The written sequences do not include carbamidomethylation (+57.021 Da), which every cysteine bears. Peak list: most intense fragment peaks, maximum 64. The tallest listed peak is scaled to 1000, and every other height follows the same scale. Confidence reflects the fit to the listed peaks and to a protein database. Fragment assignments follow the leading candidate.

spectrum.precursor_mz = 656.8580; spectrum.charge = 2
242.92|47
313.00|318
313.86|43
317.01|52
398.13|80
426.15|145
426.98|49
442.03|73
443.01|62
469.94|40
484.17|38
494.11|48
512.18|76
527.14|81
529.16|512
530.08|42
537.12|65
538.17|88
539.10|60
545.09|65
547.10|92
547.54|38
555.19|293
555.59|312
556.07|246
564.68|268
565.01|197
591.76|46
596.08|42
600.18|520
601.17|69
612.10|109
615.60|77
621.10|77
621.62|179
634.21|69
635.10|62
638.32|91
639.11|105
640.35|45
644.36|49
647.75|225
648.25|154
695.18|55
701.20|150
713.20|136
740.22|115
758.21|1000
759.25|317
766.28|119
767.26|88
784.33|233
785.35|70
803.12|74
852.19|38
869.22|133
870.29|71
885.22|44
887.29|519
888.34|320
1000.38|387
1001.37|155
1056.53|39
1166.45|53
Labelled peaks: 317.01 = y3 | 529.16 = y5 | 600.18 = y6 | 701.20 = y7 | 758.21 = y8 | 887.29 = y9 | 1000.38 = y10 | 564.68 = y11++ | 313.00 = b3 | 426.15 = b4 | 555.19 = b5 | 612.10 = b6 | 713.20 = b7 | 784.33 = b8 | 1166.45 = b12 | 512.18 = y5-NH3 | 740.22 = y8-H2O | 869.22 = y9-H2O | 537.12 = b5-H2O | 538.17 = b5-NH3 | 695.18 = b7-H2O | 766.28 = b8-H2O | 398.13 = a4 | 527.14 = a5 | 647.75 = p-H2O++ | 426.98 = b4 M+1 | 530.08 = y5 M+1 | 601.17 = y6 M+1 | 759.25 = y8 M+1 | 785.35 = b8 M+1 | 888.34 = y9 M+1 | 1001.37 = y10 M+1
Proposed sequence: IAQIEGTAPDGLK
Est. probability: 0.99
Alternative assignments: none
Chemical formula: C57H97N15O20
Calculated mass: 1311.7034 Da
Intensity explained: 71%
Backbone bonds with an ion: 9 of 12
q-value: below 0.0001
Order not shown by the fragments: I1-A2, P9-D10, G11-L12

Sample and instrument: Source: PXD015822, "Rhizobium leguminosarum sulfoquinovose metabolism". The biological material was derived from Rhizobium cf. leguminosarum. Recorded for this sample: material: whole cell lysate; treatment: sulfoquinovose. Cleavage enzyme: trypsin. Setup: LTQ Orbitrap Elite, CID. Fragment m/z values are accurate only to about 0.5.